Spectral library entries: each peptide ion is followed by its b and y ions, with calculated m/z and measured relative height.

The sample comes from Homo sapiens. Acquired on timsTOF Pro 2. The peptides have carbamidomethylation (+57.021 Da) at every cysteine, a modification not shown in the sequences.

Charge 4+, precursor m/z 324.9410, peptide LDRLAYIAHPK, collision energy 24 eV
244.166, 0.68 y2
385.219, 0.39 b3
452.262, 0.59 y4
565.346, 0.62 y5
569.341, 0.62 b5
592.333, 1.00 y10(2+)
732.404, 0.81 b6

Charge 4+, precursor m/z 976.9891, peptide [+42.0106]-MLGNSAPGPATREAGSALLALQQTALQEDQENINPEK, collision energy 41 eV
373.208, 0.66 y3
487.251, 0.49 y4
545.239, 0.68 b5
714.378, 0.48 y6
843.421, 0.83 y7
1086.506, 0.33 y9
1091.553, 0.07 y19(2+)
1215.549, 0.42 y10
1343.607, 1.00 y11

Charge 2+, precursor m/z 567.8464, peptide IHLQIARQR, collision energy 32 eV
251.150, 0.53 b2
364.234, 1.00 b3
459.279, 0.34 y3
492.293, 0.50 b4
530.316, 0.46 y4
605.377, 0.33 b5
643.400, 0.74 y5
676.414, 0.43 b6
771.458, 0.66 y6
832.515, 0.43 b7
884.542, 0.80 y7
960.574, 0.87 b8